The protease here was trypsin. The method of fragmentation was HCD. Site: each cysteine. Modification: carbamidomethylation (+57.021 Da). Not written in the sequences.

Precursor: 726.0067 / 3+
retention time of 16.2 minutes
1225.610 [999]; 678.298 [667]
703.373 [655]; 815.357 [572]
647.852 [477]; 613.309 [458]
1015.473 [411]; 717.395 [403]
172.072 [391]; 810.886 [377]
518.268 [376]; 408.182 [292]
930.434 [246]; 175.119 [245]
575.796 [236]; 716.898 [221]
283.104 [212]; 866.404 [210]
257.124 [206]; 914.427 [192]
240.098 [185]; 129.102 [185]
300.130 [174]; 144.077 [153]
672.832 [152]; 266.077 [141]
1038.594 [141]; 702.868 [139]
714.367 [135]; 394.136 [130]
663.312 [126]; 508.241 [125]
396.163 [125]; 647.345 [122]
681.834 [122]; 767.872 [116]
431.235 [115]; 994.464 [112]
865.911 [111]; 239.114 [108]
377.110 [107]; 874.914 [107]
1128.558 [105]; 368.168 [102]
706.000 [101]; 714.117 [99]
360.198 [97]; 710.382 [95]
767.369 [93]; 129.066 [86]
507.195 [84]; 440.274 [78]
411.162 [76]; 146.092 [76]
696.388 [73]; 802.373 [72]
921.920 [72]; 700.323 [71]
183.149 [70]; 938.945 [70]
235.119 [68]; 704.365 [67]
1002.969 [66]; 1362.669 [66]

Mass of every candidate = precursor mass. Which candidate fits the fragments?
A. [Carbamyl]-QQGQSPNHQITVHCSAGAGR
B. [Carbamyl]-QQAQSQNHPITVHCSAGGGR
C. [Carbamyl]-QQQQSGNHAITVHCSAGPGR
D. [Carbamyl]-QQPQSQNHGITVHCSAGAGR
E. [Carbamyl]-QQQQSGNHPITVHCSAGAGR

Result: E, [Carbamyl]-QQQQSGNHPITVHCSAGAGR. Ion matches (b and y): 15 for A, 5 for B, 12 for C, 15 for D and 22 for E.

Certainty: 99%
Assignments:
mz,ion
129.07,internal AG
144.08,a1
172.07,b1
175.12,y1
235.12,internal HP
257.12,internal QQ
283.10,b2-NH3
300.13,b2
360.20,y4
396.16,internal SGNH
408.18,y8(2+)
411.16,b3-NH3
431.24,y5
508.24,y10(2+)
518.27,y6
613.31,y12(2+)
672.83,y13-H2O(2+)
678.30,y7
681.83,y13(2+)
767.37,y15(2+)
767.87,y15(2+)+i
802.37,y16-NH3(2+)
810.89,y16(2+)
815.36,y8
865.91,y17-H2O(2+)
866.40,y17-NH3(2+)
874.91,y17(2+)
914.43,y9
930.43,y18-NH3(2+)
938.95,y18(2+)
994.46,y19-NH3(2+)
1002.97,y19(2+)
1015.47,y10
1128.56,y11
1225.61,y12
1362.67,y13